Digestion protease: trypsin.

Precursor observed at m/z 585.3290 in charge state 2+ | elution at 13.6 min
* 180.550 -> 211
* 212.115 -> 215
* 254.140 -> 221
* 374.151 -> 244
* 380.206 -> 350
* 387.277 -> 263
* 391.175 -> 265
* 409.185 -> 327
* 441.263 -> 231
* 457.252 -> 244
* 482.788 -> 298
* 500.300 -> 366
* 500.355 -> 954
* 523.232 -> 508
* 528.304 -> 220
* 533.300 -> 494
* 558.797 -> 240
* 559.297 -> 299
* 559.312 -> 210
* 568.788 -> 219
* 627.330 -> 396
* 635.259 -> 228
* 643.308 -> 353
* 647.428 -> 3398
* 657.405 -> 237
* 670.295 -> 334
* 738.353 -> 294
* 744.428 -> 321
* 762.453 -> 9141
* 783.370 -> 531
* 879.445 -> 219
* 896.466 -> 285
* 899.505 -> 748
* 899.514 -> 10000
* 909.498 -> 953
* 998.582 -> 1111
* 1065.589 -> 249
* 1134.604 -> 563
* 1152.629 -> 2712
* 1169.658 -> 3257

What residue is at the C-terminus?
Arginine, symbol R.

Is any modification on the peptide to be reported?
No modification to report.

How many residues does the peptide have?
The peptide has 10 residues.

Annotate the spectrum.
{"y3+": 387.277, "b4-NH3+": 391.175, "internal-GVHD": 409.185, "y4+": 500.355, "b5+": 523.232, "y9++": 528.304, "y5+": 647.428, "b6+": 670.295, "y6+": 762.453, "b7+": 783.370, "b8-NH3+": 879.445, "b8+": 896.466, "y7+": 899.514, "y8+": 998.582}

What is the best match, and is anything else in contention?
NGVHDFILVR
Confidence: 99%

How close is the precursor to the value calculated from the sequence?
Referenced to the computed m/z of 585.3249, the error is +7.0 ppm.

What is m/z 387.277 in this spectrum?
The peak at m/z 387.277 is y3+: the last 3 residues (LVR), charge 1+.

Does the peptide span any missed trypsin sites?
The peptide contains none.

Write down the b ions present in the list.
b5, b6, b7 and b8.